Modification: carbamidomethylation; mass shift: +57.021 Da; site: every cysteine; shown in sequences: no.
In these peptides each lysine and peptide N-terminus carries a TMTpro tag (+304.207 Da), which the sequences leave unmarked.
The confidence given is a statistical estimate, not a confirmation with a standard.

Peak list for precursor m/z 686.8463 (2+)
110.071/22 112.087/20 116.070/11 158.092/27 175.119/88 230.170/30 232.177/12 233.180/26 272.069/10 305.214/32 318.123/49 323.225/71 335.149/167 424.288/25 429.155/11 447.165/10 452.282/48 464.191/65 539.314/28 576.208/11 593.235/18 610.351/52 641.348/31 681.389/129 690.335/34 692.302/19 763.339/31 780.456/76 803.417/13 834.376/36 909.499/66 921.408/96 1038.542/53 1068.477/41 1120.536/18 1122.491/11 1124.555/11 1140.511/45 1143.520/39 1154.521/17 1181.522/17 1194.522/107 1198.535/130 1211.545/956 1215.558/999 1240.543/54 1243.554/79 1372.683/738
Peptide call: FSAAVEECR
How sure: 99%
Mods: only the fixed ones
Molecular formula: C52[13C]7H94N14[15N]2O19S
Calculated mass: 1371.6777 Da
Explained intensity: 40%
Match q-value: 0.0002
Measured neutral mass: 1371.678 Da
Marked peaks:
p 1372.683
y2 335.149
b4 681.389
y8 921.408
y1 175.119
b5 780.456
b6 909.499
y3 464.191
b7 1038.542
b3 610.351
y2-NH3 318.123
b1 452.282
y7 834.376
tag ion 305.214
y6 763.339
b2 539.314
y1-NH3 158.092
a1 424.288
R-NH3 immonium 112.087
y5 692.302
y4 593.235
y4-NH3 576.208
y3-NH3 447.165

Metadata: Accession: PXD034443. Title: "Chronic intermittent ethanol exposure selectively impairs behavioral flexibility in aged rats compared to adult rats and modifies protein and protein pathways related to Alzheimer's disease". The sample derives from Rattus norvegicus. The sample: material: hippocampus; time: aged (70 weeks old at start); tmt mix: ethanol gavage and water gavage rats; fraction: 21. Digested with trypsin. The instrument was Q Exactive HF.